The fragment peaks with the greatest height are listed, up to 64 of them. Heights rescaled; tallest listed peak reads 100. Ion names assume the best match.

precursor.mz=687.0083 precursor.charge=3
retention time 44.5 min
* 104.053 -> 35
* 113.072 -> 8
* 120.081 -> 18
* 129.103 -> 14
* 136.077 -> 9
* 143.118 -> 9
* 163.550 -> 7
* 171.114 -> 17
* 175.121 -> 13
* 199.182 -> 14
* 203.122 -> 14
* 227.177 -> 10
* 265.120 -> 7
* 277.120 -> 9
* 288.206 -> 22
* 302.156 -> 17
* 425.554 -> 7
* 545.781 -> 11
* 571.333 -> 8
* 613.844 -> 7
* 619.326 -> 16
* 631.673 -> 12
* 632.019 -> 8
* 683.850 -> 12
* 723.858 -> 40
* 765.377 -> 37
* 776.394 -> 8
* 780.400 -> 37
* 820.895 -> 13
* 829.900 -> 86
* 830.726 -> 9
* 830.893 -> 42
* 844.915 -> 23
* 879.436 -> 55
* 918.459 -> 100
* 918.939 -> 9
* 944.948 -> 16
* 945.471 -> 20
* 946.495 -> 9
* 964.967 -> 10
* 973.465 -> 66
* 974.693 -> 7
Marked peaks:
m/z 104.05: immonium M
m/z 120.08: immonium F
m/z 136.08: immonium Y
m/z 143.12: a2
m/z 171.11: b2
m/z 175.12: y1
m/z 288.21: y2
m/z 302.16: b3
m/z 619.33: y10(2+)
m/z 683.85: y11(2+)
m/z 765.38: y12(2+)
m/z 820.90: y13-18(2+)
m/z 829.90: y13(2+)
m/z 879.44: y14(2+)
m/z 944.95: y15(2+)
m/z 964.97: y16-17(2+)
m/z 973.47: y16(2+)
Proposed peptide: IGMVEYESFMARVEELR
Confidence: firm, 99%
Modified residues: none; Calculated monoisotopic mass: 2057.9914 Da; Intensity explained: 51%; Cleavages seen: 9 of 16; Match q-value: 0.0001; Measured neutral mass: 2058.003 Da

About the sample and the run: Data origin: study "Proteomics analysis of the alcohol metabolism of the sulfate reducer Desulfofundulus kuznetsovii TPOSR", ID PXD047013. Source species: Desulfofundulus sp. TPOSR. Cell pellets sonicated in Tris-HCl, reduced (DTT), denatured (urea), alkylated (acrylamide), protein aggregation capture on magnetic beads, trypsin digestion, C8 cleanup; nanoLC C18 50 min gradient, Orbitrap Exploris 480 MS/MS, label-free quantification. Protein digestion was performed with trypsin. Instrument = Orbitrap Exploris 480; fragmentation = HCD.